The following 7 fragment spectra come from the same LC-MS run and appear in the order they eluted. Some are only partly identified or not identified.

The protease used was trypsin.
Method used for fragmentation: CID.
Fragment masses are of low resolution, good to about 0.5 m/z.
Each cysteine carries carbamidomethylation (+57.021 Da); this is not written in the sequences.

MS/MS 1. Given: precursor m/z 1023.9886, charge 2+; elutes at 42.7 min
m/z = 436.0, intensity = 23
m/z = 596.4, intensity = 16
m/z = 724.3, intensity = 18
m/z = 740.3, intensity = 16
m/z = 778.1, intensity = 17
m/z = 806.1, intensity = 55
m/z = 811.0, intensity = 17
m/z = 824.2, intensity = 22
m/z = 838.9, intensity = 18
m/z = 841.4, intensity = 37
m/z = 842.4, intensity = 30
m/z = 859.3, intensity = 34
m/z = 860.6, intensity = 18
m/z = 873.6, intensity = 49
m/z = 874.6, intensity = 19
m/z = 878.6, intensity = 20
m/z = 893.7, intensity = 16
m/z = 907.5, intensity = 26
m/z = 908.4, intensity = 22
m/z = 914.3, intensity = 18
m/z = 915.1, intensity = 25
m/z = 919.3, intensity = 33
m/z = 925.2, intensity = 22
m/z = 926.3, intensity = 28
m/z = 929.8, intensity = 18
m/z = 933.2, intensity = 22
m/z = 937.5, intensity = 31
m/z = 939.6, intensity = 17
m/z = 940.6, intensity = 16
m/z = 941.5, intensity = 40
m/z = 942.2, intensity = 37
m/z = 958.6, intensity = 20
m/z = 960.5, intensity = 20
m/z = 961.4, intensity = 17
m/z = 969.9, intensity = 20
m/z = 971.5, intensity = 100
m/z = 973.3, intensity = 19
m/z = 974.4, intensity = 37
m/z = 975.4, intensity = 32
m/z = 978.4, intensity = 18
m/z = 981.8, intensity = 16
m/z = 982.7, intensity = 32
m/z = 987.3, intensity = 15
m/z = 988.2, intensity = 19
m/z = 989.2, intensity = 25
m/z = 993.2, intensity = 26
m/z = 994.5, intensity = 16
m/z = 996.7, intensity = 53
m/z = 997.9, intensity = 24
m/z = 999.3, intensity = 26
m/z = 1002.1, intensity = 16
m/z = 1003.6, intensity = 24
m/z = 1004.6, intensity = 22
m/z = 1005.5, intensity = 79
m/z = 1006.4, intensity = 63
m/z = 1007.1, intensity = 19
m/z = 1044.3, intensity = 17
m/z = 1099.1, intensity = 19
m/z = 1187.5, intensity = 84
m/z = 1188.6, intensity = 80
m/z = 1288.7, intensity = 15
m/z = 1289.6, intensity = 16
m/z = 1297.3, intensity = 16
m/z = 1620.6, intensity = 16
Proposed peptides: {"ILAESDETPPDCSTAVVNK at M+1": "high, 85%"}
Explained peaks: [(740.3, "b7-H2O"), (841.4, "b8-H2O"), (859.3, "b8"), (878.6, "y8"), (993.2, "y9"), (1187.5, "y11"), (1188.6, "y11 iso1"), (1288.7, "y12")]

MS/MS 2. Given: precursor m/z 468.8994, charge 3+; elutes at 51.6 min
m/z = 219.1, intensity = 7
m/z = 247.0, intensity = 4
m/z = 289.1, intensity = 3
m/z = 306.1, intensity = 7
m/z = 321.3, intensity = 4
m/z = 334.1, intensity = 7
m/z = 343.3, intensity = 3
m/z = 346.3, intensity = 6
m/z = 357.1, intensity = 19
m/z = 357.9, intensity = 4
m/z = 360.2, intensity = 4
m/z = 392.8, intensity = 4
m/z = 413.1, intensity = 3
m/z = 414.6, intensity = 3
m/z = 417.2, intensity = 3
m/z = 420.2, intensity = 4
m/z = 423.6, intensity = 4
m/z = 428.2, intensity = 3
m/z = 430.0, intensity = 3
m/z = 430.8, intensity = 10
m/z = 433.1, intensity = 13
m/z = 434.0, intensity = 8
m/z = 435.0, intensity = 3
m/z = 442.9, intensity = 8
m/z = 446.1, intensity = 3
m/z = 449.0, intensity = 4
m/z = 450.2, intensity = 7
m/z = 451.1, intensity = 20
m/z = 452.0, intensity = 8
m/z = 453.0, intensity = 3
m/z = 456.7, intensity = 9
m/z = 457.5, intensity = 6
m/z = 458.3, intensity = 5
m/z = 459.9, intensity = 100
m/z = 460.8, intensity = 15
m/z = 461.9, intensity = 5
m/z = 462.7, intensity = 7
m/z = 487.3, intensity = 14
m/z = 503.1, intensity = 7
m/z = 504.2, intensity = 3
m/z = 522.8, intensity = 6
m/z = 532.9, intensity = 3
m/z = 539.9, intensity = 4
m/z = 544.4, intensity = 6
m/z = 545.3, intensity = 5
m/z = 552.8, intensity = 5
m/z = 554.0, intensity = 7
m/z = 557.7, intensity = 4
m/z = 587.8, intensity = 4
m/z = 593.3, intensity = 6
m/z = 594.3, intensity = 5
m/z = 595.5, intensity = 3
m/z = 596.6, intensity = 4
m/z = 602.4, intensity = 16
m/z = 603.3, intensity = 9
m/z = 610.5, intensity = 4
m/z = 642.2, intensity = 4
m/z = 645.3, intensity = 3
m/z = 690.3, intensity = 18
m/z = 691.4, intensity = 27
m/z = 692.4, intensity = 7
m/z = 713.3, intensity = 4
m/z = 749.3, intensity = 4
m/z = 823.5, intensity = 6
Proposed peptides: {"DEEGNPAFAIVNK at M+1": "very high, 99%"}
Explained peaks: [(357.1, "b7 2+"), (360.2, "y3"), (487.3, "y9 2+"), (544.4, "y5"), (642.2, "b6"), (691.4, "y6"), (692.4, "y6 iso1"), (713.3, "b7")]

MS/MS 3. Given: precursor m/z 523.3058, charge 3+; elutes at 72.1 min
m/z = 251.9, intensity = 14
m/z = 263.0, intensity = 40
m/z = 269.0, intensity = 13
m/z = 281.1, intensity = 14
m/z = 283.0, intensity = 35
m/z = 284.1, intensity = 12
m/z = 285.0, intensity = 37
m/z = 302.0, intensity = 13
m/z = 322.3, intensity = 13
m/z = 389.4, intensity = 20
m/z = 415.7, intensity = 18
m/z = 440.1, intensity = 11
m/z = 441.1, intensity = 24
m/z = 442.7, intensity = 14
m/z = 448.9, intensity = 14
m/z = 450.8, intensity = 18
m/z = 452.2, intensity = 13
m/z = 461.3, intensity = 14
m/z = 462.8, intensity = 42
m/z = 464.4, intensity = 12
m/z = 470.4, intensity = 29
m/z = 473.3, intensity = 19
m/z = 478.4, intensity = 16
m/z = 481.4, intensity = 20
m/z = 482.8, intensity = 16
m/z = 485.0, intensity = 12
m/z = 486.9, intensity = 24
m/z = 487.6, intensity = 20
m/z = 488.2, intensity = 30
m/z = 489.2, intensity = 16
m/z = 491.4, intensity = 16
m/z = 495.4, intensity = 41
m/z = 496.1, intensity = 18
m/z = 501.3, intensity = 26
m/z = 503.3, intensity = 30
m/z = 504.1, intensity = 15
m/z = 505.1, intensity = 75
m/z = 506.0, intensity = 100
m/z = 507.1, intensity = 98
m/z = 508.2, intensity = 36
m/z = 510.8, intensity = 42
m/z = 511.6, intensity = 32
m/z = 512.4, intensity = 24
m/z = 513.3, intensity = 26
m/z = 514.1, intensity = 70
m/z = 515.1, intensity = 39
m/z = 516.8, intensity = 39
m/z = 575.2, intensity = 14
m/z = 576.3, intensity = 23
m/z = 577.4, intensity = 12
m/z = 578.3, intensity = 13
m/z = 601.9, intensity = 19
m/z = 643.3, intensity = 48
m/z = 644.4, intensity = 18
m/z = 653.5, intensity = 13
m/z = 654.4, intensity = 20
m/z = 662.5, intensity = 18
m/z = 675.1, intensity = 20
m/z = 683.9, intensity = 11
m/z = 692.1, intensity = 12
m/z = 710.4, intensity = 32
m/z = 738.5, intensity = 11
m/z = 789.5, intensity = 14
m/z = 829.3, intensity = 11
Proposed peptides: {"ALANLALAWPNTIAK at M+1": "low, 40%"}
Explained peaks: [(450.8, "y8 2+"), (462.8, "b9 2+"), (643.3, "y6"), (644.4, "y6 iso1"), (692.1, "y13 2+"), (738.5, "b8"), (829.3, "y7")]

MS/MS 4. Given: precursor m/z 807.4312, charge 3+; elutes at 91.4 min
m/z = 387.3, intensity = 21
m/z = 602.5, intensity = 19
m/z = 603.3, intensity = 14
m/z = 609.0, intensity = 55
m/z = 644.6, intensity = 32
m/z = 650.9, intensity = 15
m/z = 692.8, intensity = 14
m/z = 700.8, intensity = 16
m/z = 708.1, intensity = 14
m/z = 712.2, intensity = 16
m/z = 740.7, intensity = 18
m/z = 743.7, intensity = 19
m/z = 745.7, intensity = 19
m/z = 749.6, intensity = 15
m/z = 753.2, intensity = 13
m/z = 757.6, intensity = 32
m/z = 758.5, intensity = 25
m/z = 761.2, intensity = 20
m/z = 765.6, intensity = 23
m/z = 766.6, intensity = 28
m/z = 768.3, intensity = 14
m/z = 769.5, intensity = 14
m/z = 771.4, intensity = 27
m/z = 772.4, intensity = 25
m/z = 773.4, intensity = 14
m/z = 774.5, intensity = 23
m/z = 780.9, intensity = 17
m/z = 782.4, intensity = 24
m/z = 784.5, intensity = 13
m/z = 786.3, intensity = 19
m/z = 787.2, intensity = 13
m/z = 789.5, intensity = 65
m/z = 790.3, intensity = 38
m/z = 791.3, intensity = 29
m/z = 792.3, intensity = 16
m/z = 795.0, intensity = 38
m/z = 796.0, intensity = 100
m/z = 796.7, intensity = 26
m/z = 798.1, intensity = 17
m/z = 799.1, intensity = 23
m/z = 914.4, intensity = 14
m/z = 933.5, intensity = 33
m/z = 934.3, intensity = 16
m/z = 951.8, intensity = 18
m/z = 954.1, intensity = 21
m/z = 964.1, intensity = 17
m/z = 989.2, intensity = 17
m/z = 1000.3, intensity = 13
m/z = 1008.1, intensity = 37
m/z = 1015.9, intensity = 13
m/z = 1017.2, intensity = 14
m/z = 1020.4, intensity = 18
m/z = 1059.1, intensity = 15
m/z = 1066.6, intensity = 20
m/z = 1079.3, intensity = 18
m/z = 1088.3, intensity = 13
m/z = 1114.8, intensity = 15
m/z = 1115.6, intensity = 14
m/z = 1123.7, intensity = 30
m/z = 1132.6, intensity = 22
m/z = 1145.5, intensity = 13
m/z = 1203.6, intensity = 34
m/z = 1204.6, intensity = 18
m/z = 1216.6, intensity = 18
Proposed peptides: {"TSLISAM(ox)LGEIAPVSGSDTSVVIR at M+1": "low, 45%", "TSLISAM(ox)LGEIAPVSGSDTSVVLR at M+1": "low, 45%"}
The sequence fits with Ile and with Leu.
Explained peaks for the first candidate: [(387.3, "y3"), (602.5, "b12 2+"), (609.0, "y12 2+"), (644.6, "y13 2+"), (650.9, "b13 2+"), (765.6, "y15 2+"), (771.4, "y7-H2O"), (789.5, "y7"), (790.3, "y7 iso1"), (933.5, "y9"), (934.3, "y9 iso1"), (1008.1, "b21-H2O 2+"), (1017.2, "b21 2+"), (1020.4, "y10"), (1066.6, "b22 2+"), (1132.6, "b11"), (1203.6, "b12"), (1204.6, "b12 iso1"), (1216.6, "y12")]

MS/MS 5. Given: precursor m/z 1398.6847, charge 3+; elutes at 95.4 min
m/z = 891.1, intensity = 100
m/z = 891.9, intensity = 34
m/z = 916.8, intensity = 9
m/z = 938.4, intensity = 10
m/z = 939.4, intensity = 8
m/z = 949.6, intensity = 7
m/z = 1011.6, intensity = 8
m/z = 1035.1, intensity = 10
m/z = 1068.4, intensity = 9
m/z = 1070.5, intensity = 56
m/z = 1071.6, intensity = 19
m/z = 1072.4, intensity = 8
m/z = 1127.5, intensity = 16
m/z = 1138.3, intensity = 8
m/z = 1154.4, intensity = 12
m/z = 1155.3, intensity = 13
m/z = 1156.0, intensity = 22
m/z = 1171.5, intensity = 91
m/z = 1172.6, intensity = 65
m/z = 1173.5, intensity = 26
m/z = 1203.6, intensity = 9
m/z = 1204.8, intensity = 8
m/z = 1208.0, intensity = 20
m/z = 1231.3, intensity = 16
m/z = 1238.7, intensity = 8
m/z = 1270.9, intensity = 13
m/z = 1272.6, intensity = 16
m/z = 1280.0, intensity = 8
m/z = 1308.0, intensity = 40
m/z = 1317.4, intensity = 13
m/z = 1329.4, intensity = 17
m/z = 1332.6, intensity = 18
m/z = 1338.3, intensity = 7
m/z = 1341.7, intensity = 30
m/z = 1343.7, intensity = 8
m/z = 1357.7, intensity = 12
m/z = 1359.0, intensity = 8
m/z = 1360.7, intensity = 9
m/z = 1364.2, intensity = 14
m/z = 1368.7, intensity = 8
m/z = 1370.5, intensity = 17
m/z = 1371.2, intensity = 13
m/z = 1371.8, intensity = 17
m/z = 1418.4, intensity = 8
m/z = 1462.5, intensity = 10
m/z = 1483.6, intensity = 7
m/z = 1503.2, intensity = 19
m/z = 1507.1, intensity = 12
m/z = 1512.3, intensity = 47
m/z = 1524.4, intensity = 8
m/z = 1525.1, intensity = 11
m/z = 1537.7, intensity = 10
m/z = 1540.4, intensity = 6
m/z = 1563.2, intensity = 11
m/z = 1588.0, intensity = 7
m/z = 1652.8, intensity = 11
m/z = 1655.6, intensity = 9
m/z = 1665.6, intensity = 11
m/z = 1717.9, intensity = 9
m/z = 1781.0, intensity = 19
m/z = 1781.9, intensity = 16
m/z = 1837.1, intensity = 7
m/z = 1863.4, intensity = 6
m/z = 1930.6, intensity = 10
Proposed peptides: {"LINEPAEGDEDENLLEQFAEGVPQTIAVTPEENEAILR at M+1": "low, 50%", "LINEPAEGDEDEN(deam)LLEQFAEGVPQTIAVTPEENEAILR": "very low, 5%"}
The extra dalton could be deamidation or an isotope peak.
Explained peaks for the first candidate: [(891.1, "y16 2+"), (1068.4, "b10"), (1070.5, "y9"), (1071.6, "y9 iso1"), (1171.5, "y10"), (1172.6, "y10 iso1"), (1270.9, "y23 2+ or y11"), (1341.7, "y12"), (1370.5, "b25 2+"), (1462.5, "b27 2+"), (1537.7, "y14-H2O"), (1563.2, "y28 2+"), (1652.8, "b15"), (1781.0, "y16")]

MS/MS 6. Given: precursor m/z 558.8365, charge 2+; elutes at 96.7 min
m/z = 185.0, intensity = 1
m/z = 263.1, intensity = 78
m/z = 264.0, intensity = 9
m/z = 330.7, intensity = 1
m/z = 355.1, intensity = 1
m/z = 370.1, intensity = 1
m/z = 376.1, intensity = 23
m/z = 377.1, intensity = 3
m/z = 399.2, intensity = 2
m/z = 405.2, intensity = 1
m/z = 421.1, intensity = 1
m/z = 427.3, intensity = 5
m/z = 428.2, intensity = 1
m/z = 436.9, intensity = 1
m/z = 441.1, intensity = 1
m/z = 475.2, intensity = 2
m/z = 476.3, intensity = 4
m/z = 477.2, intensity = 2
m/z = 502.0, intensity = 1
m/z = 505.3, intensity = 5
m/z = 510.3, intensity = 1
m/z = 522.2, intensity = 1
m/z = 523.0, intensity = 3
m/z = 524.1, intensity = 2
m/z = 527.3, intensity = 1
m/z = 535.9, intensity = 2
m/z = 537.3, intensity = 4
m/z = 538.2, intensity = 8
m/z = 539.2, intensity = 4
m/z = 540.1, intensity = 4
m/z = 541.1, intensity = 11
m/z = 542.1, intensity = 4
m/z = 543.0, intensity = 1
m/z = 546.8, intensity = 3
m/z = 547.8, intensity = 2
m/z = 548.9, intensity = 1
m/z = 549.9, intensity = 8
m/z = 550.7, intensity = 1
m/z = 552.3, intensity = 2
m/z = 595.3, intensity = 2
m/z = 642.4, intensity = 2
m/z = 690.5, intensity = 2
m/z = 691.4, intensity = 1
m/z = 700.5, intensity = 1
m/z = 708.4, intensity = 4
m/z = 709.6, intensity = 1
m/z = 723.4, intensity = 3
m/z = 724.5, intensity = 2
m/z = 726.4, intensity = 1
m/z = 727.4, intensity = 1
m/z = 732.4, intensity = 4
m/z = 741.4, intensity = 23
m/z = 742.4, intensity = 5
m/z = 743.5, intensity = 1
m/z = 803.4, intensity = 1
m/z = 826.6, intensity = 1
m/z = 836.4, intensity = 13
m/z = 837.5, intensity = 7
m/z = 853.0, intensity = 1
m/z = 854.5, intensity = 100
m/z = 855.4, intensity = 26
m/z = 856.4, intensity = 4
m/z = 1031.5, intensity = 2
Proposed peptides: {"LSLLQSVIPF": "low, 50%", "LSLIQSVIPF": "low, 50%"}
The sequence fits with Ile and with Leu.
Explained peaks for the first candidate: [(263.1, "y2"), (376.1, "y3"), (377.1, "y3 iso1"), (399.2, "a4"), (427.3, "b4"), (428.2, "b4 iso1"), (537.3, "b5-H2O"), (538.2, "b5-NH3"), (549.9, "precursor-H2O 2+"), (642.4, "b6"), (723.4, "b7-H2O"), (741.4, "b7"), (742.4, "b7 iso1"), (836.4, "b8-H2O"), (854.5, "b8"), (855.4, "b8 iso1")]

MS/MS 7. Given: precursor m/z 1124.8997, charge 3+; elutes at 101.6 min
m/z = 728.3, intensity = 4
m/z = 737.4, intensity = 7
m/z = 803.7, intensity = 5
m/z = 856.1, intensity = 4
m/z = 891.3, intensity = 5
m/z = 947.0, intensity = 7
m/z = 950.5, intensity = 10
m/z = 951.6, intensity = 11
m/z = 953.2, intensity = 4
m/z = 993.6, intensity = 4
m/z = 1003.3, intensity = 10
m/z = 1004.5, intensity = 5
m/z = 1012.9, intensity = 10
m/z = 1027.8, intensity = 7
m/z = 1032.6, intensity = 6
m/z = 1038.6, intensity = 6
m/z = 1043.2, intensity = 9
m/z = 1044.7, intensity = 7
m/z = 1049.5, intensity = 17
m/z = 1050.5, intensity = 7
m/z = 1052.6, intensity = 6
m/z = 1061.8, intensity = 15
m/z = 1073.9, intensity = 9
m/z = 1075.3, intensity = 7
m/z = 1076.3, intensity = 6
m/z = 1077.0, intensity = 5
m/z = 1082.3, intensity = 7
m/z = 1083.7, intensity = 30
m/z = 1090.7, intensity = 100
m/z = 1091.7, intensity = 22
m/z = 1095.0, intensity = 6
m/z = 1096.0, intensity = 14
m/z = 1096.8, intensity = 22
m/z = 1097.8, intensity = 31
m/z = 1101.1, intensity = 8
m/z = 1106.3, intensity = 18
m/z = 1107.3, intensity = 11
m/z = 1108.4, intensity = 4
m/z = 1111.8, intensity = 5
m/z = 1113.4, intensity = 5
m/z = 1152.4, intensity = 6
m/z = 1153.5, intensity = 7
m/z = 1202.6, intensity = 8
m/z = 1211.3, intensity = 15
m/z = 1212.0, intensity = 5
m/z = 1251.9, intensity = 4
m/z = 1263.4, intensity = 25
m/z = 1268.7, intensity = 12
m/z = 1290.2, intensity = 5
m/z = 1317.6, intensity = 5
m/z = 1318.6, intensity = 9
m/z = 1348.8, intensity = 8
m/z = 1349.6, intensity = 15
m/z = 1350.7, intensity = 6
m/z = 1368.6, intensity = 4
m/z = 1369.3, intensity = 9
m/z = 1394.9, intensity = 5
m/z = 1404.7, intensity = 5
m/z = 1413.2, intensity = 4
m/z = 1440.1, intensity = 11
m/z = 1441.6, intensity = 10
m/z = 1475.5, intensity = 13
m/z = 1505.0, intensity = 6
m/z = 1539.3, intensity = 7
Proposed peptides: {"ASHPSPYAAAAEGIVADEATIVEAVNVTAAAFEK at M+2": "low, 60%"}
Explained peaks: [(737.4, "y7"), (950.5, "y9"), (1032.6, "y10-NH3"), (1049.5, "y10"), (1050.5, "y10 iso1"), (1061.8, "b22 2+"), (1153.5, "b12"), (1211.3, "b25 2+"), (1317.6, "b27 2+"), (1348.8, "y13"), (1404.7, "b15-H2O")]